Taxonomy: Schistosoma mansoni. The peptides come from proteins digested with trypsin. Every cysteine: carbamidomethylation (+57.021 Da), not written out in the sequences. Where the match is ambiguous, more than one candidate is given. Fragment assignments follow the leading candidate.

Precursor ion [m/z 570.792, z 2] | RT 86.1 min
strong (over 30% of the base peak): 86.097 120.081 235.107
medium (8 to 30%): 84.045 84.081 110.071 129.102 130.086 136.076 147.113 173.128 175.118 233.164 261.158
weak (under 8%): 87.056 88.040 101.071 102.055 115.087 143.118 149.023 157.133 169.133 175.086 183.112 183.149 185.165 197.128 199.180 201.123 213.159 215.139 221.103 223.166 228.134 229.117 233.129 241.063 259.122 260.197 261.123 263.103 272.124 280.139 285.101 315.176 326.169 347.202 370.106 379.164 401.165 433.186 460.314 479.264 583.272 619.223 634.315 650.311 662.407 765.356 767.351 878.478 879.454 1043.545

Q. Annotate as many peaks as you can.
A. 147.113 = y_1 +K; 260.197 = y_2 +I; 460.314 = y_4 +SL; 662.407 = y_6 +TT; 878.478 = y_8 +SE; 263.103 = b_2 +DF; 129.102 = y_1-H2O; 130.086 = y_1-NH3; 88.040 = a_1; 235.107 = a_2; 173.128 = internal SL-CO; 183.112 = internal SL-H2O; 201.123 = internal SL; 84.045 = imm. E-H2O; 84.081 = imm. K-NH3; 86.097 = imm. L/I; 102.055 = imm. E; 120.081 = imm. F

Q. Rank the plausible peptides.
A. {"DFSETTSLIK": "near certain, 99%"}

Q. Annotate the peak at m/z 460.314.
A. The peak at m/z 460.314 is y_4: the last 4 residues (SLIK), charge 1+.

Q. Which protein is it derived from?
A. GMP synthase (glutamine-hydrolyzing) (G4M0Y0), residues 502 to 511.

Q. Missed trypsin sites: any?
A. Missed cleavages: none.

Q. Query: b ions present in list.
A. b2.